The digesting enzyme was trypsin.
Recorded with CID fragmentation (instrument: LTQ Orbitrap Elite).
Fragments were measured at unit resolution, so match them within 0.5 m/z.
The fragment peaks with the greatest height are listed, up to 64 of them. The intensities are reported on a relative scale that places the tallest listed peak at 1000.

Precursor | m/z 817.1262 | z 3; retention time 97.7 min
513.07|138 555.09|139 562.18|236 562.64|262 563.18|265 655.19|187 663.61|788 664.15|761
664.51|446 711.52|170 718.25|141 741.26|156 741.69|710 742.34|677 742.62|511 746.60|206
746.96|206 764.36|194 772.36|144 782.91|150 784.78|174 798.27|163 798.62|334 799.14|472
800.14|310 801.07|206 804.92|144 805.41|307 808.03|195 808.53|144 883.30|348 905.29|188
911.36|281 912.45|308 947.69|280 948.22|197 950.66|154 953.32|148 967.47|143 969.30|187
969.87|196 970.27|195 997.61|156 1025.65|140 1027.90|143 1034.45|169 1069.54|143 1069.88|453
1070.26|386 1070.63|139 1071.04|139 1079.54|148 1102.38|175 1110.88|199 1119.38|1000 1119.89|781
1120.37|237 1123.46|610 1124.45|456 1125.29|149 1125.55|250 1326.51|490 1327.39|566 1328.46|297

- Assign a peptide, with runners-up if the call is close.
  IVVSLDNLLRPGDSSPEIANIVK [confident, 99%]

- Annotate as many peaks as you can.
  y8 at 883.30 | y9 at 970.27 | y13 at 1326.51 | y13(2+) at 663.61 | y14(2+) at 741.69 | y15(2+) at 798.62 | y17(2+) at 912.45 | y18(2+) at 969.87 | y20(2+) at 1069.88 | y21(2+) at 1119.38 | y21(3+) at 746.60 | b7 at 741.26 | b9 at 967.47 | b10 at 1123.46 | b10(2+) at 562.18 | b21(2+) at 1102.38 | b18(2+) or y9-17 at 953.32 | b10 13C at 1124.45

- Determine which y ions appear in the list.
  y8, y9, y13, y14, y15, y17, y18, y20 and y21.

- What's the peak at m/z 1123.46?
  That's b10 at m/z 1123.46, in other words the first 10 residues (IVVSLDNLLR), charge 1+.

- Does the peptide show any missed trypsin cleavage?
  The peptide contains none.